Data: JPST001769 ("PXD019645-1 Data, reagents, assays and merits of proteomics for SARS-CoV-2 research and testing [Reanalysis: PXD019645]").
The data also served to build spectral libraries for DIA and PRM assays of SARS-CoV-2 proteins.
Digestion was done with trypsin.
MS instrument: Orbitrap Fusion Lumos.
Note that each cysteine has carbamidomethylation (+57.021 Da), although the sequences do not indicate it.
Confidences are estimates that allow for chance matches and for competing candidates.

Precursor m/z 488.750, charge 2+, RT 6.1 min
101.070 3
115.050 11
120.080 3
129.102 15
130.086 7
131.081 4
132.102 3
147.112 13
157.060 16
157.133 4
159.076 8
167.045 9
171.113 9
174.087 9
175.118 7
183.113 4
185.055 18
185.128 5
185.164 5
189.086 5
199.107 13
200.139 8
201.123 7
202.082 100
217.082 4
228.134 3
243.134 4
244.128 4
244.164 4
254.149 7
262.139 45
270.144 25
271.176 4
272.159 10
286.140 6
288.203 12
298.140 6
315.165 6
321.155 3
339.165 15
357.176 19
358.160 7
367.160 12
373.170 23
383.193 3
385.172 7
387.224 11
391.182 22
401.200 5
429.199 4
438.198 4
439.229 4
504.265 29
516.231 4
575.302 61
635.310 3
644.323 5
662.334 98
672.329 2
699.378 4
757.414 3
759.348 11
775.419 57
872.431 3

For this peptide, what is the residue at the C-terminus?
Lysine, i.e. K.

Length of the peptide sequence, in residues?
9 residues in total.

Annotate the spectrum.
y1 +K = 147.112; y2 +D = 262.139; y3 +E = 391.182; y4 +L = 504.265; y5 +A = 575.302; y6 +S = 662.334; y7 +L = 775.419; b2 +SN = 202.082; b3 +L = 315.165; y1-H2O = 129.102; y1-NH3 = 130.086; y2-H2O = 244.128; y3-H2O = 373.170; y6-H2O = 644.323; y7-H2O = 757.414; y8-NH3 = 872.431; b2-NH3 = 185.055; b3-NH3 = 298.140; b4-NH3 = 385.172; a2 = 174.087; internal-SA-CO = 131.081; internal-AL-CO = 157.133; internal-SA = 159.076; internal-LS-H2O = 183.113; internal-AL = 185.128; internal-NL-CO = 200.139; internal-LS = 201.123; internal-NL = 228.134; internal-LE = 243.134; internal-LSA-H2O = 254.149; internal-LSA = 272.159; internal-LED = 358.160; internal-SALE = 401.200; internal-ALED = 429.199

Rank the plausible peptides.
SNLSALEDK
Confidence in the match: 0.99
Also possible: nothing close

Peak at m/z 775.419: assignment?
That peak, m/z 775.419, is y7: the last 7 residues (LSALEDK), charge 1+.

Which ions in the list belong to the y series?
y1, y2, y3, y4, y5, y6 and y7.

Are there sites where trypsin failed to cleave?
Missed cleavages: none.

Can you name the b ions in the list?
b2 and b3.